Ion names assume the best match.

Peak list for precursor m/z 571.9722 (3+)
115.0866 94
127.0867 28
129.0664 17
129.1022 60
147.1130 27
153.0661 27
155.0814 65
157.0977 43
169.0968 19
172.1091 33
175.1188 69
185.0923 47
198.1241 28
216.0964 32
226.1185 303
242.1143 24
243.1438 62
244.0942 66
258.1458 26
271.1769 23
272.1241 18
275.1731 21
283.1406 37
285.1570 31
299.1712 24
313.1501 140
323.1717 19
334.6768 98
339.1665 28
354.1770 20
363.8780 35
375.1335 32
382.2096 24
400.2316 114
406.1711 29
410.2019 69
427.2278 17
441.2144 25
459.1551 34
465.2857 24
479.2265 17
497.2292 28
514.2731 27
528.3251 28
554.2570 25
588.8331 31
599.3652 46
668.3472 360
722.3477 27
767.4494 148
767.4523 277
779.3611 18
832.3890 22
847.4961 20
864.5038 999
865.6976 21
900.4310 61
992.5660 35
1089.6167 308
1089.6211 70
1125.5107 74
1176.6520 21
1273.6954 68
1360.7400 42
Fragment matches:
400.2316	y4
528.3251	y5 +K
599.3652	y6 +A
767.4523	y8 +PA
864.5038	y9 +P
992.5660	y11 +GA
1089.6167	y12 +P
1176.6520	y13 +S
588.8331	y13^2+
1273.6954	y14 +P
1360.7400	y15 +S
129.0664	b2 +AG
226.1185	b3 +P
354.1770	b4 +Q
441.2144	b5 +S
722.3477	b8 +PSP
779.3611	b9 +G
832.3890	b10-H2O
198.1241	a3
127.0867	internal GP-CO
155.0814	internal GP
157.0977	internal SP-CO
169.0968	internal AP
185.0923	internal SP
216.0964	internal QS
242.1143	internal SPG
271.1769	internal AAK
272.1241	internal SPS
283.1406	internal GPQ
313.1501	internal PQS
323.1717	internal PGAP
339.1665	internal PSPG
410.2019	internal PQSP
465.2857	internal PPAAK
Best candidate: AGPQSPSPGAPPAAKPARG (very strong)
Formula: C74H120N24O23
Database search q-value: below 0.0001
Source protein: Tetraspanin-10 (TSPAN10, Q9H1Z9)
Measured neutral mass: 1712.895 Da
Order not shown by the fragments: A1-G2, P12-A13, P16-G19

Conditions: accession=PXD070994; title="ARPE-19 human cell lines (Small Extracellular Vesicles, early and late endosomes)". The analysed material came from Homo sapiens. Conditions of this sample: strain: ARPE-19; material: late endosomes; genotype: wild type. Digestion protease: trypsin. The instrument was Q Exactive HF.